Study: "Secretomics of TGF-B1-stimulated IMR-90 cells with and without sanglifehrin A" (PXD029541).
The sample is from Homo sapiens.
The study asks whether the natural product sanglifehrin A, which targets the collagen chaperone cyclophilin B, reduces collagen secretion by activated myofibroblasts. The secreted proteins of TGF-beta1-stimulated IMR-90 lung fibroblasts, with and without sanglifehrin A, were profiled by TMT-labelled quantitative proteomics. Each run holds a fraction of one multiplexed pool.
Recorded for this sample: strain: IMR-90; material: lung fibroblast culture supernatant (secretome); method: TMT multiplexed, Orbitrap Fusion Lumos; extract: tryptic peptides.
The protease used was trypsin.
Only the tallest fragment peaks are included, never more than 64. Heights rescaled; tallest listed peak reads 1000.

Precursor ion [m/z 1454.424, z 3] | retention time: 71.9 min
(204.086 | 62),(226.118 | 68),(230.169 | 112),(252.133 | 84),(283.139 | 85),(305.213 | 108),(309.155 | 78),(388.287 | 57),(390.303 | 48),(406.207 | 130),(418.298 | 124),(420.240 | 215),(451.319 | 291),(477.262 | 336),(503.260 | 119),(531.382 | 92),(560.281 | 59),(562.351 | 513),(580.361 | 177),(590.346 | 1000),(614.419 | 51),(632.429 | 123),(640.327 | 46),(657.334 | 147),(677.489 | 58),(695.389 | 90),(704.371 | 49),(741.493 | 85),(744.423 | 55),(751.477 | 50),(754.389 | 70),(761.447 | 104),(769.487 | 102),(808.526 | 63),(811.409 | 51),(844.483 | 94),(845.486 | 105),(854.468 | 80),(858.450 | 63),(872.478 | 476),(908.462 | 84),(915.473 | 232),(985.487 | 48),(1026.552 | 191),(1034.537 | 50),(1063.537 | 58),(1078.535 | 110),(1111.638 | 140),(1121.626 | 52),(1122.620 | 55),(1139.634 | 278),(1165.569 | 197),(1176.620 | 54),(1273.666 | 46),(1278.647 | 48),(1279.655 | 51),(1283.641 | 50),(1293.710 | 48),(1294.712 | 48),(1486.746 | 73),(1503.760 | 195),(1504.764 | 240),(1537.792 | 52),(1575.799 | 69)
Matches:
  [TMTpro]-DGIPGQPGLPGPPGPPGPPGPPGLGGNFAPQLSYGYDEK[TMTpro] picked at isotope +1, very likely
  [TMTpro]-DGIPGQPGLPGPPGPPGPPGPPGLGGN[Deamidated]FAPQLSYGYDEK[TMTpro], long shot
A deamidated peptide is hard to tell from a heavier isotope of the unmodified one.
Elemental formula: C188[13C]14H301N45[15N]4O58
Matched intensity: 75%
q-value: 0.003
From protein: Collagen alpha-1(I) chain (COL1A1, P02452)
Species: Homo sapiens
Precursor neutral mass: 4360.250 Da (M+1 peak)
Residues whose order the peaks leave open: P4-G5, P7-G8, P10-G11, P12-A29, P30-Q31
Marked peaks under the best match: {"451.319": "y(1)", "580.361": "y(2)", "695.389": "y(3)", "858.450": "y(4)", "915.473": "y(5)", "1078.535": "y(6)", "1165.569": "y(7)", "1278.647": "y(8)", "1503.760": "y(10)", "420.240": "b(1)", "477.262": "b(2)", "590.346": "b(3)", "744.423": "b(5)", "872.478": "b(6)", "1026.552": "b(8)", "1139.634": "b(9)", "1293.710": "b(11)", "1486.746": "y(10)-NH3", "854.468": "b(6)-H2O", "1121.626": "b(9)-H2O", "562.351": "a(3)", "844.483": "a(6)", "1111.638": "a(9)", "226.118": "int. QP", "252.133": "int. PGP", "283.139": "int. PGQ", "309.155": "int. GPPG", "406.207": "int. PGPPG", "503.260": "int. PGPPGP", "305.213": "tag ion", "845.486": "a(6) 13C", "1122.620": "b(9)-H2O 13C", "1279.655": "y(8) 13C", "1294.712": "b(11) 13C", "1504.764": "y(10) 13C"}